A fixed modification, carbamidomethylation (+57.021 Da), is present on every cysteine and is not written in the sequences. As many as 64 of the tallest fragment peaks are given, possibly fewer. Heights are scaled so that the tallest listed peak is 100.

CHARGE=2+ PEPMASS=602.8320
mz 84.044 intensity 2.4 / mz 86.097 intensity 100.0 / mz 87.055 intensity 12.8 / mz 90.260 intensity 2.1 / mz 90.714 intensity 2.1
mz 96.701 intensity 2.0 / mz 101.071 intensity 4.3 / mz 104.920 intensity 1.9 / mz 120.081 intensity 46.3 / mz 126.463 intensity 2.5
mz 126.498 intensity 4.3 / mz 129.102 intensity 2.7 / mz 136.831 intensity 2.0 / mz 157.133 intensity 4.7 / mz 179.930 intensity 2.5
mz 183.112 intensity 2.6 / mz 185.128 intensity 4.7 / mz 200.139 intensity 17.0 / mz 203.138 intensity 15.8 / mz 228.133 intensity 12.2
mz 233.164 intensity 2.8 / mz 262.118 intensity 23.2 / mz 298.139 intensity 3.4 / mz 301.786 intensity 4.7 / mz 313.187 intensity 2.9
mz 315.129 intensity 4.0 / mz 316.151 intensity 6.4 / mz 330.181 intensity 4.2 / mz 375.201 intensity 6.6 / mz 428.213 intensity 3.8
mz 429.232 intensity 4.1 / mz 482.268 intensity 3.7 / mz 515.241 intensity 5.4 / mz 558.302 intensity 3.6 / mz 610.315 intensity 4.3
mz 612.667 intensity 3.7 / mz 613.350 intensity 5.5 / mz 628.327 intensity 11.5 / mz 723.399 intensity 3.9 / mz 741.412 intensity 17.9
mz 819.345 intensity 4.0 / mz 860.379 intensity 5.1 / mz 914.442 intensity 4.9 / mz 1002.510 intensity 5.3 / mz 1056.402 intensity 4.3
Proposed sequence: LAQDSLLFNLA
How sure: secure, 99%
Runners-up: n/a
Modified residues: none | Molecular formula: C55H89N13O17 | Monoisotopic mass: 1203.6499 Da | Error: -0.4 ppm | Matched intensity: 82% | Organism: Sordaria macrospora | Observed mass: 1203.649 Da
Labelled peaks: imm L/I (86.097), imm F (120.081), internal FN (262.118), b7 (741.412), internal NL-CO (200.139), y2 (203.138), imm N (87.055), internal NL (228.133), b6 (628.327), internal LFN (375.201), internal DSL (316.151), b5 (515.241), b9 (1002.510), a2 (157.133), b2 (185.128), imm Q (101.071), b6-H2O (610.315), internal DSLL (429.232), internal AQD (315.129), b7-H2O (723.399), b4 (428.213), internal DSL-H2O (298.139), b3 (313.187), imm Q-NH3 (84.044)

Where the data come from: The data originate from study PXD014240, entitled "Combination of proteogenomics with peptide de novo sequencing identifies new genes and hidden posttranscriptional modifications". This sample is of Sordaria macrospora origin. Experimental condition: strain: R19027 (wild type); genotype: wild type; genome: PRJNA391581; material: mycelium; time: 7 days; medium: BMM liquid medium; method: trypsin digestion, pH 8. Digestion enzyme: trypsin.